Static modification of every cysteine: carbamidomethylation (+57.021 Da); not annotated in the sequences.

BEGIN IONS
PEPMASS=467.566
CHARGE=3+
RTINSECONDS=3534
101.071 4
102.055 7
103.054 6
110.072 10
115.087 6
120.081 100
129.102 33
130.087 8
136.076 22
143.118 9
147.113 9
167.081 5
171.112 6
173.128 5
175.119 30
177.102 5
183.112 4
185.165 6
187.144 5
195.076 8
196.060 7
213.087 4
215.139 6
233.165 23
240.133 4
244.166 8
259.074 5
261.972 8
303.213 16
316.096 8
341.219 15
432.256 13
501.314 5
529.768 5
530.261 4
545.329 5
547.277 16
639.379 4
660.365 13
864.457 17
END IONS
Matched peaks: {"120.081": "immonium F", "175.119": "y1", "233.165": "a2", "864.457": "y7", "303.213": "y2", "547.277": "y4", "660.365": "y5", "432.256": "y3", "102.055": "immonium E", "530.261": "y4-NH3"}
Candidates, best first:
1. FIEM(+15.99)GFIDEKR (0.99)
PTMs: oxidation on M4
Molecular formula: C63H97N15O19S
Share of listed intensity explained: 51%
Cleavages seen: 6 of 10
Order taken from the database: F1-M4, G5-F6

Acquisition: This one is from Homo sapiens. The sample: material: primary fibroblasts; treatment: untreated control; extract: cytoplasmic fraction; method: LC-MS/MS data-dependent, Q Exactive, label-free. The digest was prepared with trypsin. Method used for fragmentation: HCD.